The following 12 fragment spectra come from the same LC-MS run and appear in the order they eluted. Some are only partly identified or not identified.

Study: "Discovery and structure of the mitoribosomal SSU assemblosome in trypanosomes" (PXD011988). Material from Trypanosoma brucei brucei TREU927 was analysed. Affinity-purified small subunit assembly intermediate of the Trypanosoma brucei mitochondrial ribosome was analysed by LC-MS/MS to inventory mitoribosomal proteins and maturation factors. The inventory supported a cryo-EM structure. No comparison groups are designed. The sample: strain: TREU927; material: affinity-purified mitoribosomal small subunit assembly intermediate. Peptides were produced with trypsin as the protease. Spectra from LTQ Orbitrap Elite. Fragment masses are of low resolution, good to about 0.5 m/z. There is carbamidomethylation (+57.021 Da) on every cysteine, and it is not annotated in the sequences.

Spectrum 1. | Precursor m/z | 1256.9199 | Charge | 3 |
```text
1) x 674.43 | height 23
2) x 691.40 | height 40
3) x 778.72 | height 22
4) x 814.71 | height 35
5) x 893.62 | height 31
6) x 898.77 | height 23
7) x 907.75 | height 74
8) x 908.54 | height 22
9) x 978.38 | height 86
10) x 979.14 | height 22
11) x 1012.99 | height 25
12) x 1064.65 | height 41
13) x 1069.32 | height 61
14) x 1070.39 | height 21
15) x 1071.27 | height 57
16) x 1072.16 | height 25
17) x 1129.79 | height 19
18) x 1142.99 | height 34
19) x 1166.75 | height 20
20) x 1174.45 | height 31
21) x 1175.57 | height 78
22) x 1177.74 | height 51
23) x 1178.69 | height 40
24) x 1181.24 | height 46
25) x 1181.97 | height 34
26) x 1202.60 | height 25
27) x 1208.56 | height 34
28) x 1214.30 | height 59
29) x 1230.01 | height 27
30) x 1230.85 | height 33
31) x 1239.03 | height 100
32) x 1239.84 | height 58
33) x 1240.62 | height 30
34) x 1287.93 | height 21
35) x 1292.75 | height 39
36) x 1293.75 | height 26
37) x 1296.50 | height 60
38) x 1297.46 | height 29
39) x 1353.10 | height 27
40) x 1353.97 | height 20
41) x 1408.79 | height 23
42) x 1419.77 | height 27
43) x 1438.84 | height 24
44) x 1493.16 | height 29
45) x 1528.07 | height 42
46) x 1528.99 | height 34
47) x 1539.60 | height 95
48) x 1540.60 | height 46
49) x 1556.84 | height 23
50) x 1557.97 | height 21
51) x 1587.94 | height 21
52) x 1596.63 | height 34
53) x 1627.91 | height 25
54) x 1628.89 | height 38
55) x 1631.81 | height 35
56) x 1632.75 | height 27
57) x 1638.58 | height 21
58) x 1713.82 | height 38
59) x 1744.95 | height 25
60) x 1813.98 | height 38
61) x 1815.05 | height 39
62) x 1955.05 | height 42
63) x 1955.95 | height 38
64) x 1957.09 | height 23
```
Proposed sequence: no reliable match

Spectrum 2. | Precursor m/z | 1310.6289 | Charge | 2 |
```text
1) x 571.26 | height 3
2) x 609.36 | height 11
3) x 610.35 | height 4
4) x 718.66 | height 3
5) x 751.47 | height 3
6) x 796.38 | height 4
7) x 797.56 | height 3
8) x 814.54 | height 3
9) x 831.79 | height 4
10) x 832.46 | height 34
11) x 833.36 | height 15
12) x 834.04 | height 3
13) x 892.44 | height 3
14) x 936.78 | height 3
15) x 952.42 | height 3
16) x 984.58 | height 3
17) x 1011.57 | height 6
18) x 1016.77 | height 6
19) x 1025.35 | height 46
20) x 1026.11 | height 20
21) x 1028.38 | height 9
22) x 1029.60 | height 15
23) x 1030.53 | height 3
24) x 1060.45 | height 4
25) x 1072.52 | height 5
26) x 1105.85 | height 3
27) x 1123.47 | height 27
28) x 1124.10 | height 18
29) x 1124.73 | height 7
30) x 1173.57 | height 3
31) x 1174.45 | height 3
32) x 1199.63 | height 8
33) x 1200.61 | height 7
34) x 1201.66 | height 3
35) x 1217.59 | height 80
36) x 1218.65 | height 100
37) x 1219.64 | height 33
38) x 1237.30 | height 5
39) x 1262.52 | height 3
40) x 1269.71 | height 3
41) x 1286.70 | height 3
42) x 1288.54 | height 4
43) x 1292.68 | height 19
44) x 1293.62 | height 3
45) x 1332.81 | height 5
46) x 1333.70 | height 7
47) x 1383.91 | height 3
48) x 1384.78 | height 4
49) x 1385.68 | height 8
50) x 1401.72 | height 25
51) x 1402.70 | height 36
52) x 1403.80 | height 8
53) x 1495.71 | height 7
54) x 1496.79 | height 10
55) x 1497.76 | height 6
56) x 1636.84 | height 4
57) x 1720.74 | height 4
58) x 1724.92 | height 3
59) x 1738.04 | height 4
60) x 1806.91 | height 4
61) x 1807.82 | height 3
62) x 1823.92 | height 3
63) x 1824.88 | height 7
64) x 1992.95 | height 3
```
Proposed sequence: CN(+0.98)VPVPGATNIYDPHTSWPHVEK picked at isotope +1 (very likely, 85%); or CNVPVPGATN(+0.98)IYDPHTSWPHVEK picked at isotope +1 (long shot, 5%)
Chemical formula: C117H171N31O36S | Theoretical neutral mass: 2618.2224 Da | Bond coverage: 8 of 22 | Protein's organism: Trypanosoma brucei | Residues whose order the peaks leave open: C1-V5, P6-A8, T9-N10, Y12-D13, P14-H15, T16-S17, P19-K23
Ions assigned, taking the likeliest candidate:
| m/z | ion |
|---|---|
| 571.26 | b5 |
| 609.36 | y5 |
| 610.35 | y5 13C |
| 796.38 | b8 |
| 1011.57 | b10 |
| 1025.35 | y18++ |
| 1123.47 | y20++ or b20++ |
| 1199.63 | y10-H2O |
| 1217.59 | y10 |
| 1269.71 | b12-H2O |
| 1384.78 | b13-H2O |
| 1385.68 | b13-NH3 |
| 1402.70 | b13 |
| 1403.80 | b13 13C |
| 1495.71 | y12 |
| 1636.84 | b15 |
| 1720.74 | b16-NH3 |
| 1823.92 | y15 |
| 1824.88 | b17 |
| 1992.95 | b18-H2O |

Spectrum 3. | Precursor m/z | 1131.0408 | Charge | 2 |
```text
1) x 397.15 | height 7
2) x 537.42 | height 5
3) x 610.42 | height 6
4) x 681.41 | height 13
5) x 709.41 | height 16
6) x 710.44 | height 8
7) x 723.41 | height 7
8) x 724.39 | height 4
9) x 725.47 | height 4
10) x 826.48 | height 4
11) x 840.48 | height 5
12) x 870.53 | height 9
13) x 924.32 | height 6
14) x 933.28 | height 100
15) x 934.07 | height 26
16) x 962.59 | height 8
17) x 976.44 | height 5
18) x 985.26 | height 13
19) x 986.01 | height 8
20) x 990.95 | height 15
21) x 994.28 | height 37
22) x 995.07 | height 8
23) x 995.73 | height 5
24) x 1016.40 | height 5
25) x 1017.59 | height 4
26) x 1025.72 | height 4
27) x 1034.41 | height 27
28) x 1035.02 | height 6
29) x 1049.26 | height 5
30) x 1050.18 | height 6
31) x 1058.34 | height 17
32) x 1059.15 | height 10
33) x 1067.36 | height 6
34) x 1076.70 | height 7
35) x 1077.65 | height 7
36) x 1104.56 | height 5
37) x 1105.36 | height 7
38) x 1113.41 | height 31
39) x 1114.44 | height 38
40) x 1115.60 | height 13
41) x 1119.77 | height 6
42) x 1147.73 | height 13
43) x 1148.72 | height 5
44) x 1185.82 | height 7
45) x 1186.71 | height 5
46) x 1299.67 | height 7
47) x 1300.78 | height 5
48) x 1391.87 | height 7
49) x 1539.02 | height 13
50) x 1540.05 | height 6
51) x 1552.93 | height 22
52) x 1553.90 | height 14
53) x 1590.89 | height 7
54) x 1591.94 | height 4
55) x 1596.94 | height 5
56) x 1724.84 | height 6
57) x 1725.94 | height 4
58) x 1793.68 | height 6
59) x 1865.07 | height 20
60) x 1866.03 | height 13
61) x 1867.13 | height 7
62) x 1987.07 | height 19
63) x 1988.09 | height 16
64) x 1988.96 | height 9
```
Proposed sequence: GHSN(+0.98)GRVPGVNAPFFGEFDQK (near certain, 99%)
Chemical formula: C101H145N29O31 | Theoretical neutral mass: 2260.0661 Da | Error: +0.4 ppm | Bond coverage: 14 of 20 | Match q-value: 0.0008 | Protein's organism: Trypanosoma brucei | Residues whose order the peaks leave open: G1-H2, G5-R6, P8-V10, G16-E17, F18-D19
Ions assigned:
| m/z | ion |
|---|---|
| 397.15 | b4 |
| 537.42 | y4 |
| 610.42 | b6 |
| 681.41 | a7 |
| 709.41 | b7 |
| 710.44 | b7 13C |
| 723.41 | y6 |
| 826.48 | y15++ |
| 870.53 | y7 |
| 933.28 | y17++ |
| 962.59 | b10 |
| 985.26 | b19-H2O++ |
| 990.95 | y18++ |
| 994.28 | b19++ |
| 1017.59 | y8 |
| 1034.41 | y19++ |
| 1058.34 | b20++ |
| 1076.70 | b11 |
| 1114.44 | y9 |
| 1115.60 | y9 13C |
| 1119.77 | a12 |
| 1147.73 | b12 |
| 1148.72 | b12 13C |
| 1185.82 | y10 |
| 1186.71 | y10 13C |
| 1299.67 | y11 |
| 1300.78 | y11 13C |
| 1391.87 | b14 |
| 1539.02 | b15 |
| 1540.05 | b15 13C |
| 1552.93 | y14 |
| 1553.90 | y14 13C |
| 1724.84 | b17 |
| 1725.94 | b17 13C |
| 1865.07 | y17 |
| 1866.03 | y17 13C |
| 1987.07 | b19 |
| 1988.09 | b19 13C |

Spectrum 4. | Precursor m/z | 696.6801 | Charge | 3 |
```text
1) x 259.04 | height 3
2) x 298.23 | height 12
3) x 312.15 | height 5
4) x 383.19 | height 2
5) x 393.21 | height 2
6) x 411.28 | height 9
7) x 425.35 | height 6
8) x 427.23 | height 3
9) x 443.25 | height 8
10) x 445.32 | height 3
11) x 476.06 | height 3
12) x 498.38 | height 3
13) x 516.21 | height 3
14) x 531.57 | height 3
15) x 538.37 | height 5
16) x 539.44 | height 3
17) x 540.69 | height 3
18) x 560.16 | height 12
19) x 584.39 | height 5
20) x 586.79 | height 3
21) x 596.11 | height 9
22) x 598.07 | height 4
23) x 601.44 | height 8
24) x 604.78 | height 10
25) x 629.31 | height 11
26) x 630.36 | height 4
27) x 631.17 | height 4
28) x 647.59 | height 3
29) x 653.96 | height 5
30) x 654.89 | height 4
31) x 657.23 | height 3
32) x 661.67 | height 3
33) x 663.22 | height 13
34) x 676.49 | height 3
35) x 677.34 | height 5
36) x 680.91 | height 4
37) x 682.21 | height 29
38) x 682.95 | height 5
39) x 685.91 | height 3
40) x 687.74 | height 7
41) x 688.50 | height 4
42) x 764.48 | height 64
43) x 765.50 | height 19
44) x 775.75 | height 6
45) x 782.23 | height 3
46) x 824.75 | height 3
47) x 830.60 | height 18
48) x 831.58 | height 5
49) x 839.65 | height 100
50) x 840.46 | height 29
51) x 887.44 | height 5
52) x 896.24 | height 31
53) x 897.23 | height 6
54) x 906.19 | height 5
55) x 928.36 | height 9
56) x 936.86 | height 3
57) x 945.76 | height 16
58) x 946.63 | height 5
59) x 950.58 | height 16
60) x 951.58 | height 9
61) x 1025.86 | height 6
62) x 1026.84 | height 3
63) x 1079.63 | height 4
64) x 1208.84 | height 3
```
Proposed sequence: none found

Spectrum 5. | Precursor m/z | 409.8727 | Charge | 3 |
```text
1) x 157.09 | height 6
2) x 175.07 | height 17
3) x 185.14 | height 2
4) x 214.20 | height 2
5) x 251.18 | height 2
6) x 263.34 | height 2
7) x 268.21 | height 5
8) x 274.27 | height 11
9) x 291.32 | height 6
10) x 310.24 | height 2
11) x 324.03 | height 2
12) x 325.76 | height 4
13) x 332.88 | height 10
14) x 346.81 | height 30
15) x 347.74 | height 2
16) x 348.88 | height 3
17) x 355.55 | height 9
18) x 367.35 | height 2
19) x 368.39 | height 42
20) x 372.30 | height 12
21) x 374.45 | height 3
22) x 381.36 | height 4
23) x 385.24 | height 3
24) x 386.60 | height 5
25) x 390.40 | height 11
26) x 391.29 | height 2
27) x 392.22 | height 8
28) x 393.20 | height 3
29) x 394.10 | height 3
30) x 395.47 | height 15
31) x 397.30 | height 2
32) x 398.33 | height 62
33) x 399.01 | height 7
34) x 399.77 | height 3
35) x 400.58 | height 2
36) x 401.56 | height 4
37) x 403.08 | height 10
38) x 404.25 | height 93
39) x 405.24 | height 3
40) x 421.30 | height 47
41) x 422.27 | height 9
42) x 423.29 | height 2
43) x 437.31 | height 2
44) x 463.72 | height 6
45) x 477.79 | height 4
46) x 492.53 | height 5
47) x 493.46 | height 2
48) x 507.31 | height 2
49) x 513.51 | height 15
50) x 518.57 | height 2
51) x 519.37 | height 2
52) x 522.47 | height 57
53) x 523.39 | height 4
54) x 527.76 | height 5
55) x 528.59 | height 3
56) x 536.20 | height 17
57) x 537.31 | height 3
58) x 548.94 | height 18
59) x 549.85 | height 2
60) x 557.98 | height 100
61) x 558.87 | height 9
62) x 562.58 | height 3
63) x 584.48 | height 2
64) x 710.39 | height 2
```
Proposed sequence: no confident match

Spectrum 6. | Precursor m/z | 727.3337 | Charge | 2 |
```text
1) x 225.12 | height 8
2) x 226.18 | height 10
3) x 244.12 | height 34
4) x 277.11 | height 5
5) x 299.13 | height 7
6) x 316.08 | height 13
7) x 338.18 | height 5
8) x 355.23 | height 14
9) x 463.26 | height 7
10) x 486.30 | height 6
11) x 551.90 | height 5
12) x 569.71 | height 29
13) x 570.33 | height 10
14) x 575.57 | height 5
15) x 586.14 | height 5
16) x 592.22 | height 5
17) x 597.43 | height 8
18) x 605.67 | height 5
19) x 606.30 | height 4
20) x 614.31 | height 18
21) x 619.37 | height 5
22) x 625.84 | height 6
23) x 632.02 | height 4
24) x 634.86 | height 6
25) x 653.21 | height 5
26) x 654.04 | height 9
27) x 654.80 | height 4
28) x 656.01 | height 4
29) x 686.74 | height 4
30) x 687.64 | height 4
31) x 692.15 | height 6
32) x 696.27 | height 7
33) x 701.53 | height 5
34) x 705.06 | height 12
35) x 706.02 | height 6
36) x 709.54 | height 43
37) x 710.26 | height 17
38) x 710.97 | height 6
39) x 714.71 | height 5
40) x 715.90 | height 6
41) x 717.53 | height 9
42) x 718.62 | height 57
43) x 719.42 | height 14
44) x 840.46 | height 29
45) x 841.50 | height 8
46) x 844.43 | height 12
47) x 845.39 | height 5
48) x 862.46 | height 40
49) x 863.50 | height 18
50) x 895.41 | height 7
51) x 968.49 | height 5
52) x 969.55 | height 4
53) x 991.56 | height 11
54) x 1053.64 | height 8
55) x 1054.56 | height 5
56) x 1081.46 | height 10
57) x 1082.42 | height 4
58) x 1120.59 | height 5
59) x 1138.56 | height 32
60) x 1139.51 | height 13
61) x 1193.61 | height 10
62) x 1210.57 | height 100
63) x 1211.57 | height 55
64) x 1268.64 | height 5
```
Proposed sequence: not identified

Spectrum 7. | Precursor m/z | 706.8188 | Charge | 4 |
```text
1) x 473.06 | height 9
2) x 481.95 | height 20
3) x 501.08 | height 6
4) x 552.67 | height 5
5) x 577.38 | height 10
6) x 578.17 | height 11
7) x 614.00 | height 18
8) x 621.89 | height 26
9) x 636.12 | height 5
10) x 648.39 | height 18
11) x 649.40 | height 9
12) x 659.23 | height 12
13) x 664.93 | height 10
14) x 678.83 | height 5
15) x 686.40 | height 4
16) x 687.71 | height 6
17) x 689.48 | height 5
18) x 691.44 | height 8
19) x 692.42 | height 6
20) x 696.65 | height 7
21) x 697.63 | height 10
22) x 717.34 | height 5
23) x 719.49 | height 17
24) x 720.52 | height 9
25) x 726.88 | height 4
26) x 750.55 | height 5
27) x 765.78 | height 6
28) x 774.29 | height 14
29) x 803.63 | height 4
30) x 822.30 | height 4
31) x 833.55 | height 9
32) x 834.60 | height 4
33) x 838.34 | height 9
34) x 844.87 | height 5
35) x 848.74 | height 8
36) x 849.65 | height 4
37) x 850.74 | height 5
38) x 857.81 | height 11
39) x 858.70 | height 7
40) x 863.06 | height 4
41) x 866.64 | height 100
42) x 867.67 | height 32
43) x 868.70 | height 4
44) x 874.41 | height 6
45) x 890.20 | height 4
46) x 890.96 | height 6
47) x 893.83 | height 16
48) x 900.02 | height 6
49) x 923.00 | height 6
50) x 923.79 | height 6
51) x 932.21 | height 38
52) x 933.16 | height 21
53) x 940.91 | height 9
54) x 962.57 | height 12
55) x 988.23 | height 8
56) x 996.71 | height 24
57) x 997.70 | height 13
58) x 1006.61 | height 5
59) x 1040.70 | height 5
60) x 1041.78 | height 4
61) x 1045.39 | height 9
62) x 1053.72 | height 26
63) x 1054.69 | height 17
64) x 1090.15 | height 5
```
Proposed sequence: unknown

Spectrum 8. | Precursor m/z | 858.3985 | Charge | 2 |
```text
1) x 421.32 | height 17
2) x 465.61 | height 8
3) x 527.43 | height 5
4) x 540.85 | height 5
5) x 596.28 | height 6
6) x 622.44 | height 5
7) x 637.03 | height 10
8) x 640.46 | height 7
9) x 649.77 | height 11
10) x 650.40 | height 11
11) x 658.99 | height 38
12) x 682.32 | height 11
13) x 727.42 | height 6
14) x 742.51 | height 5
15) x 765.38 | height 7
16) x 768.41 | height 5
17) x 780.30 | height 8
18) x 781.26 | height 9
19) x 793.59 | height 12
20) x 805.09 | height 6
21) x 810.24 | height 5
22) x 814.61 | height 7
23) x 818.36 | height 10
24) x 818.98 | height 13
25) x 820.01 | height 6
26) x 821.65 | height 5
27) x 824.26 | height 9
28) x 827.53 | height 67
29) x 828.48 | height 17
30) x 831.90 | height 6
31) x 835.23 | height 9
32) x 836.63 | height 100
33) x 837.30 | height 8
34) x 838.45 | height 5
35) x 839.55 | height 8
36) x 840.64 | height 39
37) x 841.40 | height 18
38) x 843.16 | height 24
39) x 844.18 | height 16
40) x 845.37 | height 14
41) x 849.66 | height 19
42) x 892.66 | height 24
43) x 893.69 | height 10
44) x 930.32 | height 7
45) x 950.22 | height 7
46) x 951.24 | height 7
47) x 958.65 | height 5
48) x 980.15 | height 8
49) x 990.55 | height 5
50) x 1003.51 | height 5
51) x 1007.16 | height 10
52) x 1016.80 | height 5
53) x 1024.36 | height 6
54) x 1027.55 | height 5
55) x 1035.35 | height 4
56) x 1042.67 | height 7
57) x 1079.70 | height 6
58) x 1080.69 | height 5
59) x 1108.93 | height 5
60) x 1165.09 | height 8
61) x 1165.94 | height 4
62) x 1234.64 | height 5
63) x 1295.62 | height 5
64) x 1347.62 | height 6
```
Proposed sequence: AVNDGITDVSGLDFVR and a calcium ion in place of two protons (+37.947 Da), position not fixed by the fragments (toss-up, 40%)
Ions assigned:
| m/z | ion |
|---|---|
| 421.32 | y3 |
| 793.59 | y7 |
| 824.26 | b8 |
| 849.66 | parent-H2O++ |
| 892.66 | y8 |
| 893.69 | y8 13C |
| 990.55 | y9-NH3 |
| 1295.62 | b13 |

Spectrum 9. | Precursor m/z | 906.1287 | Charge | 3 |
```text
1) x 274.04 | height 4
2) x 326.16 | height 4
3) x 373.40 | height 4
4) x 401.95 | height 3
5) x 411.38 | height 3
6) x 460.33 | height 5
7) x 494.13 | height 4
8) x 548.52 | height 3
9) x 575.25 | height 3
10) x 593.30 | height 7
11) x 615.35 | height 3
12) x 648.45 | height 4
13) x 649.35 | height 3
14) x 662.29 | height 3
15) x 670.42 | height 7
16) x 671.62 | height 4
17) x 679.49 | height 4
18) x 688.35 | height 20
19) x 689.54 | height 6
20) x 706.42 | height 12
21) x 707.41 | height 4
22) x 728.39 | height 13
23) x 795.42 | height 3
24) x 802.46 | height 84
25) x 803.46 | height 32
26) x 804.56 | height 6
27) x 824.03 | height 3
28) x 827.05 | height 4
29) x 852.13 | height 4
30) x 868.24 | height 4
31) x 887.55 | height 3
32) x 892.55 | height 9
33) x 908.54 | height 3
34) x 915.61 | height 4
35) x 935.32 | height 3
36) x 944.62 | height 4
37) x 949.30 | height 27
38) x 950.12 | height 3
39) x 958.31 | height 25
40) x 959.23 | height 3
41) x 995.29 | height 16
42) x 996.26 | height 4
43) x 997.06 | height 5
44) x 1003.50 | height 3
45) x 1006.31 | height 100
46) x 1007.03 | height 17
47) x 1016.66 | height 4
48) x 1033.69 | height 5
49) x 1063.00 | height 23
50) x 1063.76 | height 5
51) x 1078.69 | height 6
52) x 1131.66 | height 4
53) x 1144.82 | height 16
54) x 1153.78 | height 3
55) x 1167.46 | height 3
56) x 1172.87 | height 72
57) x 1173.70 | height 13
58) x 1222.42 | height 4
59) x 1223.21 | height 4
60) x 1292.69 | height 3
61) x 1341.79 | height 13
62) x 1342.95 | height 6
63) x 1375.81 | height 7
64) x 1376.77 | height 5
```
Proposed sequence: DSAVGYLPPLGPADPLDTIPFFVHR and a sodium ion in place of a proton (+21.982 Da), position not fixed by the fragments (very likely, 90%)
Protein's organism: Trypanosoma brucei
Ions assigned:
| m/z | ion |
|---|---|
| 411.38 | y3 |
| 593.30 | b6 |
| 688.35 | b7-H2O or b14++ |
| 706.42 | b7 |
| 707.41 | b7 13C |
| 802.46 | y6 |
| 824.03 | y14++ |
| 892.55 | b18-H2O++ |
| 915.61 | y7 |
| 949.30 | b19-H2O++ or y17-NH3++ |
| 958.31 | b19++ |
| 1006.31 | y18++ |
| 1016.66 | y8 |
| 1063.00 | y19++ |
| 1131.66 | y9 |
| 1153.78 | b22++ |
| 1172.87 | y21++ |
| 1222.42 | y22++ |
| 1341.79 | y11 |
| 1342.95 | y11 13C |
| 1375.81 | b14 |
| 1376.77 | b14 13C |

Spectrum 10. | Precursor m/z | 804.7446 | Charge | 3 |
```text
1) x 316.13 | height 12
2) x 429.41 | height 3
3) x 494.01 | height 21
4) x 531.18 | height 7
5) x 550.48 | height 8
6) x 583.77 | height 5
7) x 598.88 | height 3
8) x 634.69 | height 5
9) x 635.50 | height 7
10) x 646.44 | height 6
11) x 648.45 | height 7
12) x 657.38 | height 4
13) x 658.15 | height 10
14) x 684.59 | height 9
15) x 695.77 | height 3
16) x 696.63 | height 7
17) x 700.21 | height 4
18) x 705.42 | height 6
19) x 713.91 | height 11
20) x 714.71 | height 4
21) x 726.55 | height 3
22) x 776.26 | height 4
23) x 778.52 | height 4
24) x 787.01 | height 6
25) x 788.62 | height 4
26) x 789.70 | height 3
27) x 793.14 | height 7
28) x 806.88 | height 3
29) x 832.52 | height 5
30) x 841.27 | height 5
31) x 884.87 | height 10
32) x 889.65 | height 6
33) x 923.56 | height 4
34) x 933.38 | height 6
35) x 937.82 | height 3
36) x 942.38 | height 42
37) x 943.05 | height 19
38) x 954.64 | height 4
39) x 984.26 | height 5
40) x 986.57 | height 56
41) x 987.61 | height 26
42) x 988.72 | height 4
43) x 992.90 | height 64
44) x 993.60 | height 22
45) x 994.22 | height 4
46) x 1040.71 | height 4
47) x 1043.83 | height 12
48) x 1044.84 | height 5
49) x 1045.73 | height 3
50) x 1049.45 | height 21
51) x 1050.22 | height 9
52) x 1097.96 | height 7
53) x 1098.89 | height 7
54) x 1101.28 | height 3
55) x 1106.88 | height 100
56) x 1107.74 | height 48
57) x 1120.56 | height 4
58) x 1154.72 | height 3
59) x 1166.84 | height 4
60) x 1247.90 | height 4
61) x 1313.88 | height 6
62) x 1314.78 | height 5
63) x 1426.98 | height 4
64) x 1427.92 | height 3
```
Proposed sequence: no confident match

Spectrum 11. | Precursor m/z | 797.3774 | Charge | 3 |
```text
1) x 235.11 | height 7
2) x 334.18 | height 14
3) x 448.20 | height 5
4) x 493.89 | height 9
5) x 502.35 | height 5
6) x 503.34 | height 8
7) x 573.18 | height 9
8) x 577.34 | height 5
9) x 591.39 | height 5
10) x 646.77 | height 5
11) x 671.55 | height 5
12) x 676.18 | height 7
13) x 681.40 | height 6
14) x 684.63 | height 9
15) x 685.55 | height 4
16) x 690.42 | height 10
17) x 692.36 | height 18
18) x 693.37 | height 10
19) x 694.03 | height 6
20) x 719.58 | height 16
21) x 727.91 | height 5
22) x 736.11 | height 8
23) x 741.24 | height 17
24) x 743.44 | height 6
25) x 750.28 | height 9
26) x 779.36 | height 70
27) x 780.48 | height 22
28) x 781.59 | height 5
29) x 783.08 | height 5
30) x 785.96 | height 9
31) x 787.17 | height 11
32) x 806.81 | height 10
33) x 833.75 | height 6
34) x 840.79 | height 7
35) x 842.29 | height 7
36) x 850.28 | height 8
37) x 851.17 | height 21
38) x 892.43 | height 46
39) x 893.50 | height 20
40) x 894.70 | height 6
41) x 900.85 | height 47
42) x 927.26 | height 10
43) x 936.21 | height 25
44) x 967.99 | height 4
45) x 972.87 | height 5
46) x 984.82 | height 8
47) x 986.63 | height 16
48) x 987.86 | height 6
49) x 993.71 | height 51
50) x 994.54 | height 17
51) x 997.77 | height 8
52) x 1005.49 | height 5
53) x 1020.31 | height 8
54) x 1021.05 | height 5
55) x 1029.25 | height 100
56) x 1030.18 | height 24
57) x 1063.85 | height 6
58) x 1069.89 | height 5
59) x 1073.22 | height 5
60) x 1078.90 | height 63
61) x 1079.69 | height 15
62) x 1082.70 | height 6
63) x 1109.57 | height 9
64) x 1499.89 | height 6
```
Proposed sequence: SFVADAVQSEIDTLISDEMAAR with a sodium ion in place of a proton (+21.982 Da) (unlocalised) (very likely, 90%)
Protein's organism: Trypanosoma brucei
Ions assigned:
| m/z | ion |
|---|---|
| 235.11 | b2 |
| 334.18 | b3 |
| 448.20 | y4 |
| 503.34 | y9++ |
| 577.34 | y5 |
| 591.39 | b6 |
| 690.42 | b7 |
| 692.36 | y6 |
| 743.44 | y13++ |
| 750.28 | b14++ |
| 779.36 | y7 |
| 780.48 | y7 13C |
| 787.17 | y14++ |
| 806.81 | b15++ |
| 850.28 | b16++ |
| 851.17 | y15++ |
| 892.43 | y8 |
| 893.50 | y8 13C |
| 900.85 | y16++ |
| 936.21 | y17++ |
| 993.71 | y18++ |
| 1005.49 | y9 |
| 1029.25 | y19++ |
| 1073.22 | b20++ |
| 1078.90 | y20++ |

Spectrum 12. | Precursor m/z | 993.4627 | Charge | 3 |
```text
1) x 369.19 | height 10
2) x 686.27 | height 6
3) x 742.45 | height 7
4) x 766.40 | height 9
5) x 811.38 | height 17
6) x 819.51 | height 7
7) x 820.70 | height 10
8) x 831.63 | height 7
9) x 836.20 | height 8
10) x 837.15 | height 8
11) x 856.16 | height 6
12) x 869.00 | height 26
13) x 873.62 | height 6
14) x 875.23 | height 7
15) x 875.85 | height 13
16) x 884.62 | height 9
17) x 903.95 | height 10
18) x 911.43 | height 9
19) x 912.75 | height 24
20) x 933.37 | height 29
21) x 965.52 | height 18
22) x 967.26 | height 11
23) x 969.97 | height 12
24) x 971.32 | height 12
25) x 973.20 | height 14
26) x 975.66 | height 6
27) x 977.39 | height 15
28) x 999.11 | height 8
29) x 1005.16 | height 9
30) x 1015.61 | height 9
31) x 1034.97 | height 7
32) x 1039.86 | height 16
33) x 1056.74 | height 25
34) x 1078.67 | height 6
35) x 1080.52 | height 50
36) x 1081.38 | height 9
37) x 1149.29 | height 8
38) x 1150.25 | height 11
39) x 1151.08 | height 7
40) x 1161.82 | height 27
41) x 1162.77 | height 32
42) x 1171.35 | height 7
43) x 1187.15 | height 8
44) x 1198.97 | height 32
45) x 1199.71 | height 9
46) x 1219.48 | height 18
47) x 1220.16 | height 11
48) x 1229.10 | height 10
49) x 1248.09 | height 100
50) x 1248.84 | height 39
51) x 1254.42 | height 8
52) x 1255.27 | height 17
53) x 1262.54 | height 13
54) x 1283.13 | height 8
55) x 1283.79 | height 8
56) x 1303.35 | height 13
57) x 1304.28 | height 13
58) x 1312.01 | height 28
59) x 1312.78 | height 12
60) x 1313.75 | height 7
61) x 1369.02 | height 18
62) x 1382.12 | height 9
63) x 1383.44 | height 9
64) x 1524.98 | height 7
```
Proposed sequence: LELQGDYYMEGGMFQ(+0.98)EALEHYGVVAK (likely, 70%)
Ions assigned:
| m/z | ion |
|---|---|
| 819.51 | b7 |
| 831.63 | y15-H2O++ |
| 869.00 | y16++ |
| 873.62 | b15-H2O++ |
| 875.23 | y23+++ |
| 933.37 | y17++ |
| 965.52 | b8-NH3 |
| 999.11 | y18++ |
| 1015.61 | y9 |
| 1080.52 | y19++ |
| 1219.48 | y21++ |
| 1248.09 | y22++ |
| 1312.01 | y23++ |
| 1369.02 | y24++ |